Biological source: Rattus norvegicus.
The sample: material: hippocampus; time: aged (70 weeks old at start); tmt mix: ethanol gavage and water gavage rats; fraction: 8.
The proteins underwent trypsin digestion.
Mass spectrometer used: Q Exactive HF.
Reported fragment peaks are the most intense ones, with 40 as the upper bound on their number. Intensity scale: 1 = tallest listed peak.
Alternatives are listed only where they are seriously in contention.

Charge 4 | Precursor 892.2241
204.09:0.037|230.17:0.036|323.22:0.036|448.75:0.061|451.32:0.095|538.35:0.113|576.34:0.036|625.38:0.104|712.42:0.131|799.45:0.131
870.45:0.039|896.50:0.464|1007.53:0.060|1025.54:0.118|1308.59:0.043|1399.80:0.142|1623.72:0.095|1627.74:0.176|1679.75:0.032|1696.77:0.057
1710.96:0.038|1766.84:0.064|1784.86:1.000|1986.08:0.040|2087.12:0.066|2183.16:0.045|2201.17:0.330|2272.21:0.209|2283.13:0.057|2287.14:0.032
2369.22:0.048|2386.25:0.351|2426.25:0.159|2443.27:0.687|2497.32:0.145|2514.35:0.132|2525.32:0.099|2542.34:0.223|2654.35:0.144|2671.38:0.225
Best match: [TMTpro]-RDYMPK[TMTpro]PVNTSSTNANGVEPSSSSK[TMTpro] [good, 90%]
Elemental formula: C133[13C]21H252N36[15N]6O51S | Calculated monoisotopic mass: 3564.8664 Da | Mass error: +0.3 ppm | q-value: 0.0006 | Protein: Endophilin-A3 (Sh3gl3, O35180) | Residues: 253-277 | Organism: Rattus norvegicus
Annotation:
- y6 2+, 448.75
- y1, 451.32
- y2, 538.35
- b2, 576.34
- y3, 625.38
- y4, 712.42
- y5, 799.45
- b4, 870.45
- y6, 896.50
- y7-H2O, 1007.53
- y7, 1025.54
- b6, 1399.80
- b14-NH3, 2183.16